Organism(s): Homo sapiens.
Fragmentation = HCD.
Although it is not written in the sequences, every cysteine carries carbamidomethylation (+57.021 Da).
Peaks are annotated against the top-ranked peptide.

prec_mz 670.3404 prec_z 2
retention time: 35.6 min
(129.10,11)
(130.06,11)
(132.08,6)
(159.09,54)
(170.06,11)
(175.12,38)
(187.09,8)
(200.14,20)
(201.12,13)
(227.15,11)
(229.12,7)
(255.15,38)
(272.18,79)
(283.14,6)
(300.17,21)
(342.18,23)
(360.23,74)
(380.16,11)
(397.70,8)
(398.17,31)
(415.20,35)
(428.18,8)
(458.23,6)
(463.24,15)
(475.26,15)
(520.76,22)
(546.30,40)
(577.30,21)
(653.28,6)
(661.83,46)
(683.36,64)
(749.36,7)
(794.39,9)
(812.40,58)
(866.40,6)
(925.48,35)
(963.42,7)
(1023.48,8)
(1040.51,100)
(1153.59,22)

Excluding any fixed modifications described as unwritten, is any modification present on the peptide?
No reportable modification.

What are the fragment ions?
175.12 is y1 +R, 360.23 is y3 +GK, 475.26 is y4 +D, 546.30 is y5 +A, 683.36 is y6 +H, 342.18 is y6++, 812.40 is y7 +E, 925.48 is y8 +I, 463.24 is y8++, 1040.51 is y9 +D, 520.76 is y9++, 1153.59 is y10 +L, 577.30 is y10++, 300.17 is b2 +WL, 415.20 is b3 +D, 794.39 is b6 +IEH, 397.70 is b6++, 458.23 is y4-NH3, 1023.48 is y9-NH3, 272.18 is a2, 661.83 is parent-NH3++, 201.12 is int(LD-CO), 229.12 is int(LD), 159.09 is W immonium

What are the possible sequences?
WLDIEHADGKR
Confidence: firm

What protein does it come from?
Neutral alpha-glucosidase AB (GANAB, Q14697), residues 427 to 437.